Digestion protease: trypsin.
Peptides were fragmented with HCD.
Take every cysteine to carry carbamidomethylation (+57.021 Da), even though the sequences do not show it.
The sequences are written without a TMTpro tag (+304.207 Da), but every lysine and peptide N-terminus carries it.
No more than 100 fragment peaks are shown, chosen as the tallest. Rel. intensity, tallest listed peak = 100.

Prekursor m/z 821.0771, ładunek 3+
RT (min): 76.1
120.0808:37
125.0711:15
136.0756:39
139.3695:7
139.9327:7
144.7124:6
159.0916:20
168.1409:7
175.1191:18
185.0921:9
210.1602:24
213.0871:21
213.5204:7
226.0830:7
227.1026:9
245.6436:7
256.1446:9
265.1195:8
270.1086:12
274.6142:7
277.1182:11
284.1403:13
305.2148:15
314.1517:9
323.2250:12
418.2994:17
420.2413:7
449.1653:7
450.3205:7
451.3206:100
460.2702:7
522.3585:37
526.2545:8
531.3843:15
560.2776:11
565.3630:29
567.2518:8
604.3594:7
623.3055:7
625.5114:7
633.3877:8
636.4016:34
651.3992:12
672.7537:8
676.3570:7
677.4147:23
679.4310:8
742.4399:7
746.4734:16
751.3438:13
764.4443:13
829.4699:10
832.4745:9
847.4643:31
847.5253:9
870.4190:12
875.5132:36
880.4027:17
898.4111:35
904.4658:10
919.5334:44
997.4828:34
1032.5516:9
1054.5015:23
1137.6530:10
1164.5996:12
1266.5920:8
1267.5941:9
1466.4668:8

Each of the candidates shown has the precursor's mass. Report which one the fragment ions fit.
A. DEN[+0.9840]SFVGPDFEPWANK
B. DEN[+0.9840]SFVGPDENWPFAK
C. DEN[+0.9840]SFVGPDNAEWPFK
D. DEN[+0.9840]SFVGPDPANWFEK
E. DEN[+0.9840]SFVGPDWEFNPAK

The answer is A, DEN[+0.9840]SFVGPDFEPWANK.

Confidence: 0.95
Labelled peaks:
120.0808  imm F
159.0916  imm W
270.1086  internal GPD
305.2148  tag ion
420.2413  b1
451.3206  y1
460.2702  y5²⁺
565.3630  y2
636.4016  y3
751.3438  b4
870.4190  a5
880.4027  b5-H2O
898.4111  b5
919.5334  y5
997.4828  b6
1054.5015  b7
1266.5920  b9
1267.5941  b9 M+1